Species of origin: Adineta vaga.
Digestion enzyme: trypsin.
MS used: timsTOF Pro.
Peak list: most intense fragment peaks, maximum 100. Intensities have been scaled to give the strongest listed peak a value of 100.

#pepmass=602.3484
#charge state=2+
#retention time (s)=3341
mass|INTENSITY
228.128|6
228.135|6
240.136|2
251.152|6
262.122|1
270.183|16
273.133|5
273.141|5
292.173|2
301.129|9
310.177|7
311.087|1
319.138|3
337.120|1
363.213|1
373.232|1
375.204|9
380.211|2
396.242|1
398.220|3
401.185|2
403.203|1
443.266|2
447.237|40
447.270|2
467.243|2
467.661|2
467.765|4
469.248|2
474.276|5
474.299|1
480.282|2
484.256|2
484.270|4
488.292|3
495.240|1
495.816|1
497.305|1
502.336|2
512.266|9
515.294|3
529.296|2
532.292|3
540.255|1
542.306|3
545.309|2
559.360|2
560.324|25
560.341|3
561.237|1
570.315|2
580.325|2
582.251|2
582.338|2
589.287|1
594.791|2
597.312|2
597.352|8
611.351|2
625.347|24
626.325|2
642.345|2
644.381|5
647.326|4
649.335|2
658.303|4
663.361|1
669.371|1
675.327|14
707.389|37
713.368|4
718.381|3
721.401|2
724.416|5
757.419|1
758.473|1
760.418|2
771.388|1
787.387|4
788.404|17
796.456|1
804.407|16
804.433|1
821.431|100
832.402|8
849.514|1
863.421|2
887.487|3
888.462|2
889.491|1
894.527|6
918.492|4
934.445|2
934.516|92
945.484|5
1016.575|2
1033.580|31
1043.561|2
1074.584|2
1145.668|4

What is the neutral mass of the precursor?
1202.682 Da, from (m/z − 1.00728) × 2.

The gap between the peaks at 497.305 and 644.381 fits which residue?
They sit 147.076 apart, and that matches phenylalanine (F) (residue mass 147.068).

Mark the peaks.
310.177: y2 +YK
447.237: y3 +H
560.324: y4 +I
707.389: y5 +F
821.431: y6 +N
934.516: y7 +I
467.765: y7(2+)
1033.580: y8 +V
270.183: b3 +GLV
497.305: b5 +IN
644.381: b6 +F
894.527: b8 +IH
529.296: b9(2+) +Y
804.407: y6-NH3
1016.575: y8-NH3
480.282: b5-NH3
228.135: int. IN
251.152: int. IH
262.122: int. NF
273.133: int. HY-CO
301.129: int. HY
375.204: int. INF
398.220: int. FIH
474.276: int. VINF
488.292: int. INFI
512.266: int. NFIH

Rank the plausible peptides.
1. GLVINFIHYK | near certain, 99%